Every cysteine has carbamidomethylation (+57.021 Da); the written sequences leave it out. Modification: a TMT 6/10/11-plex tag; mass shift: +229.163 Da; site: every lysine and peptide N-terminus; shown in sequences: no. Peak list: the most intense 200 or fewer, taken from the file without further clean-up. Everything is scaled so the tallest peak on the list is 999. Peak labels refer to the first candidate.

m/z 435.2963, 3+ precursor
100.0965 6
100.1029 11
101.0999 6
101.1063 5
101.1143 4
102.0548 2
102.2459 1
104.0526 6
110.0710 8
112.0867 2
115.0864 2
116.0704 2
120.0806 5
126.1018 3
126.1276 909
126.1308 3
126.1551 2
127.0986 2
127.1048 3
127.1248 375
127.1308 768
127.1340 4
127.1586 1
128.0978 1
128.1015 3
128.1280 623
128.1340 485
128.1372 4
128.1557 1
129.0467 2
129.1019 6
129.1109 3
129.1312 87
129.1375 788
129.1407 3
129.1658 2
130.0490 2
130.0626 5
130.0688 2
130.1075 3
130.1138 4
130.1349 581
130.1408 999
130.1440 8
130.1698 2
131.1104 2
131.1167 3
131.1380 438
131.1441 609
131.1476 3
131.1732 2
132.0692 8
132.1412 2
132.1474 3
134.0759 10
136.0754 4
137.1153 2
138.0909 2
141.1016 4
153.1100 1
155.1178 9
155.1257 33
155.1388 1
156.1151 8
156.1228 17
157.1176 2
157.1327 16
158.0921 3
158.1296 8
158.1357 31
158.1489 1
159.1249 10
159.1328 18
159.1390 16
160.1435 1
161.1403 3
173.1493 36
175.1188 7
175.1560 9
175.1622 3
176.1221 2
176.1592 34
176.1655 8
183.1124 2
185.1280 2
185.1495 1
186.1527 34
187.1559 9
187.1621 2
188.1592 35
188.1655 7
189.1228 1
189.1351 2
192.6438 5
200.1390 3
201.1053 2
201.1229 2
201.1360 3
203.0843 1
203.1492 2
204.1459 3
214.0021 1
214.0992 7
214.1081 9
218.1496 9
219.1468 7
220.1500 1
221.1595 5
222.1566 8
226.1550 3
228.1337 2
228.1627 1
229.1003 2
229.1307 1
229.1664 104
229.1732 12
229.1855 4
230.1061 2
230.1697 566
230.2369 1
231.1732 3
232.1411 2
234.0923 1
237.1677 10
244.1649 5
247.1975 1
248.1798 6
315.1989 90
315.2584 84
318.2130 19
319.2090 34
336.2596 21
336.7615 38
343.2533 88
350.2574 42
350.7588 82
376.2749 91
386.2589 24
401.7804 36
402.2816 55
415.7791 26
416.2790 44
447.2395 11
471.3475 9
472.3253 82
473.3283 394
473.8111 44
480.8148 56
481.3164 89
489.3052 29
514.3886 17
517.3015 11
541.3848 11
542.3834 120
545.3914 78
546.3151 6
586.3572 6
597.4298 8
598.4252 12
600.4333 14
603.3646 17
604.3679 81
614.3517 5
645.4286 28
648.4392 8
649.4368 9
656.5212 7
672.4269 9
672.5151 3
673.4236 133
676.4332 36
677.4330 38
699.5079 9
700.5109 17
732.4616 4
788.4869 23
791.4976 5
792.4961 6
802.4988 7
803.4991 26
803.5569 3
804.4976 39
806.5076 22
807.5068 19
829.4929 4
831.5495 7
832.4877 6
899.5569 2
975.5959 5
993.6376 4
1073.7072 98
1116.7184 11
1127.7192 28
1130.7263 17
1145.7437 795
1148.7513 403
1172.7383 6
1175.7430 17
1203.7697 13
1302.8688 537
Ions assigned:
376.2749,y1 +K
473.3283,y2 +P
237.1677,y2 2+
831.5495,b5
803.5569,a5
136.0754,Y immonium
230.1697,whole tag
126.1276,reporter ion
126.1308,reporter ion
127.1248,reporter ion
127.1308,reporter ion
127.1340,reporter ion
128.1280,reporter ion
128.1340,reporter ion
128.1372,reporter ion
129.1312,reporter ion
129.1375,reporter ion
129.1407,reporter ion
130.1349,reporter ion
130.1408,reporter ion
130.1440,reporter ion
131.1380,reporter ion
131.1441,reporter ion
131.1476,reporter ion
231.1732,whole tag M+1
Likeliest peptide: VLYLLPK
Reliability: 0.45
Could also be: other (0.55)

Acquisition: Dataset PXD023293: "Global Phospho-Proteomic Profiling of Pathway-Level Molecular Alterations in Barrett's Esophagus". Taxon: Homo sapiens. Conditions of this sample: material: esophageal biopsy; multiplexed: Barrett's esophagus, paired adjacent normal and non-Barrett's control biopsies. Protein cleavage by trypsin. The mass spectrometer used for acquisition was Q Exactive HF-X. Where isotope peaks gave a fragment's charge, it was converted to its singly charged m/z.